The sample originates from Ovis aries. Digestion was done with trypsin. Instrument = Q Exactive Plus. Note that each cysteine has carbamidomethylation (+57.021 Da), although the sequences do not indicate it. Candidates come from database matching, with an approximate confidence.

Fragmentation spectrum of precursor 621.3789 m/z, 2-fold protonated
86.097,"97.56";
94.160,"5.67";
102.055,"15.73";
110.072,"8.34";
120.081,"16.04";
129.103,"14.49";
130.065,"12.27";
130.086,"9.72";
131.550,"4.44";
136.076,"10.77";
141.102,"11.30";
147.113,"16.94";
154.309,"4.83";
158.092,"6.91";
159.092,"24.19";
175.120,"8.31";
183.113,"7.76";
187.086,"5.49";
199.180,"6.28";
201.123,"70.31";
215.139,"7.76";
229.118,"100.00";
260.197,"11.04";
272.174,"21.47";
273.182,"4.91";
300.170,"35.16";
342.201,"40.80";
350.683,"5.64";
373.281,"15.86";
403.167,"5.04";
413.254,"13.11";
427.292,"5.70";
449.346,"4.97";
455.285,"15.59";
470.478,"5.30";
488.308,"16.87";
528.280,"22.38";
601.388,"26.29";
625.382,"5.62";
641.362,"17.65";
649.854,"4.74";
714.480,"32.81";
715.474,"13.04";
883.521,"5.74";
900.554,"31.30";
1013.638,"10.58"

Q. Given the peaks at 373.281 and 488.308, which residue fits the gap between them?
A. The match is aspartate (D): gap 115.027, residue mass 115.027.

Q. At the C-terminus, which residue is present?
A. Lysine [K].

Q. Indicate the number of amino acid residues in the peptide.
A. Residue count: 10.

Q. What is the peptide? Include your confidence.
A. VEIWLLDLLK (confidence 99%)

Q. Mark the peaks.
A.
86.10,Imm-L/I
102.06,Imm-E
129.10,y1-H2O
130.09,y1-NH3
147.11,y1
159.09,Imm-W
201.12,a2
229.12,b2
260.20,y2
272.17,internal IW-CO
300.17,internal IW
342.20,b3
373.28,y3
413.25,internal IWL
455.29,internal LLDL
488.31,y4
528.28,b4
601.39,y5
641.36,b5
714.48,y6
883.52,y7-NH3
900.55,y7
1013.64,y8

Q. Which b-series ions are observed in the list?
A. b2, b3, b4 and b5.

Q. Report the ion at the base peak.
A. The signal at m/z 229.118 is annotated b2: the first 2 residues (VE), charge 1+.

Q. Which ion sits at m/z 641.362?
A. Assignment for m/z 641.362: b5, i.e. the first 5 residues (VEIWL), charge 1+.